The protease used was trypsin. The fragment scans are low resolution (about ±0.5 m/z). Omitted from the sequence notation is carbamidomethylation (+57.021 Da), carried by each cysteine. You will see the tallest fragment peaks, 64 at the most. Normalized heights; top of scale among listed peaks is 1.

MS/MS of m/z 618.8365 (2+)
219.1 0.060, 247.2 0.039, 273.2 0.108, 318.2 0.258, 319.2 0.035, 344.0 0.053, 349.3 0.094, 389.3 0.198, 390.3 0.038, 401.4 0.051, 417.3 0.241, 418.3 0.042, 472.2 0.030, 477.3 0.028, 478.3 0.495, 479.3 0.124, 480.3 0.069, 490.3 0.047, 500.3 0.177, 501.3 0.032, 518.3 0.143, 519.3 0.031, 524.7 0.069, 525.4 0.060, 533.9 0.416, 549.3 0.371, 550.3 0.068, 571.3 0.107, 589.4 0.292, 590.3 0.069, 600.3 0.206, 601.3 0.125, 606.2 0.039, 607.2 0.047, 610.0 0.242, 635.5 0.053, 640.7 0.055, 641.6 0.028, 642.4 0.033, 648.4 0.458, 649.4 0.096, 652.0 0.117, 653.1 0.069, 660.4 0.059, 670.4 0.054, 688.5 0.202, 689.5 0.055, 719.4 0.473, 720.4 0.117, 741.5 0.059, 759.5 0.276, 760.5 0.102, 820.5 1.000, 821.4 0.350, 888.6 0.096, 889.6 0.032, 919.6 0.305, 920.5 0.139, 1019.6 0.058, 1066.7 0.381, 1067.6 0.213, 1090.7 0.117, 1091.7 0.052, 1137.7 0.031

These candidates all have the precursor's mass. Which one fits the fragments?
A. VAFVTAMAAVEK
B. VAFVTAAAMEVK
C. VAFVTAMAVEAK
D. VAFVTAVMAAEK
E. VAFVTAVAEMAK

E: VAFVTAVAEMAK. Number of matched b and y ions: 13 for A, 13 for B, 14 for C, 15 for D and 19 for E.

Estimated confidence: almost certain, 99%
Fragment annotation:
- b3, 318.2
- y3, 349.3
- a4, 389.3
- b4, 417.3
- b4 iso1, 418.3
- y4, 478.3
- y4 iso1, 479.3
- a5, 490.3
- b5-H2O, 500.3
- b5, 518.3
- b5 iso1, 519.3
- y10^2, 533.9
- y5, 549.3
- y5 iso1, 550.3
- b6-H2O, 571.3
- b6, 589.4
- b6 iso1, 590.3
- precursor-H2O^2, 610.0
- y6, 648.4
- y6 iso1, 649.4
- b7-H2O, 670.4
- b7, 688.5
- b7 iso1, 689.5
- y7, 719.4
- y7 iso1, 720.4
- b8-H2O, 741.5
- b8, 759.5
- b8 iso1, 760.5
- y8, 820.5
- y8 iso1, 821.4
- b9, 888.6
- b9 iso1, 889.6
- y9, 919.6
- y9 iso1, 920.5
- b10, 1019.6
- y10, 1066.7
- y10 iso1, 1067.6
- b11, 1090.7
- b11 iso1, 1091.7
- y11, 1137.7